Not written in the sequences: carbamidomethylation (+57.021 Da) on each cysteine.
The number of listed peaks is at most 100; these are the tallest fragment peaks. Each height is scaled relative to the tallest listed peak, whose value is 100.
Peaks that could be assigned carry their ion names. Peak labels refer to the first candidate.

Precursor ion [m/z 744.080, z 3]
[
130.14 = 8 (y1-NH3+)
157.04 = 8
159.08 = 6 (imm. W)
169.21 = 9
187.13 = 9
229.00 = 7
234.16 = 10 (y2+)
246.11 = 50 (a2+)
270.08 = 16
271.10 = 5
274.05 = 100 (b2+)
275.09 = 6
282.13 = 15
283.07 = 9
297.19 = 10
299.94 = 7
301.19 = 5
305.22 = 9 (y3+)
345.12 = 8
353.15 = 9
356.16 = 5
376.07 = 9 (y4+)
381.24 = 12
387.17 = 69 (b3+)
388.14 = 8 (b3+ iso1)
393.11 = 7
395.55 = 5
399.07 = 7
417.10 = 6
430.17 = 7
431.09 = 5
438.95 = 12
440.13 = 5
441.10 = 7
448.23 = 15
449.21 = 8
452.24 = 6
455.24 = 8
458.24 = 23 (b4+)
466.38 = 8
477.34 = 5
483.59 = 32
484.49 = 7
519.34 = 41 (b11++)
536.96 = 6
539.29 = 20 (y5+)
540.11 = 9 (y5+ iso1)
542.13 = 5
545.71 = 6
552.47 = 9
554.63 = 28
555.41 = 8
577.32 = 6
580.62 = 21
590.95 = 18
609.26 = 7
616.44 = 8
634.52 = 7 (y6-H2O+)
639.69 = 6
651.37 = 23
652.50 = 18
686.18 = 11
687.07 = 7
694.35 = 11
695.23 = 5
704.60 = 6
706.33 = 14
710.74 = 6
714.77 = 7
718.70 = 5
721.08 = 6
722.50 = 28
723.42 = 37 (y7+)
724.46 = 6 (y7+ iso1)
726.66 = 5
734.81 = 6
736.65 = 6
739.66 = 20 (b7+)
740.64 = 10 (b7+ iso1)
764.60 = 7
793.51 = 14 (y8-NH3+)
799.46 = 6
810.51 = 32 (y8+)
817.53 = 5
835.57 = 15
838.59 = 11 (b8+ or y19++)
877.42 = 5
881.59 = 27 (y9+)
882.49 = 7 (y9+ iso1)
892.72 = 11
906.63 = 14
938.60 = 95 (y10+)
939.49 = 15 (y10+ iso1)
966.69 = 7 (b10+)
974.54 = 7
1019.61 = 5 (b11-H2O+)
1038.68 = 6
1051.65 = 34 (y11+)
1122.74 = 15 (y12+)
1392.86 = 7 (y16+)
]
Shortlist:
- SWLAPALVGAAAALGASALYAASK (almost certain)
PTMs: none; Calculated monoisotopic mass: 2229.2158 Da; Bonds covered: 17 of 23; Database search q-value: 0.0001; Organism: Methylorubrum extorquens

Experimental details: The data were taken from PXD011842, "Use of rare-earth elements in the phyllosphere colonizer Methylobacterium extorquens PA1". Sample from Methylorubrum extorquens PA1. The digest was prepared with trypsin. Fragment spectra were generated by HCD and measured on Orbitrap Fusion. Fragment masses are of low resolution, good to about 0.5 m/z.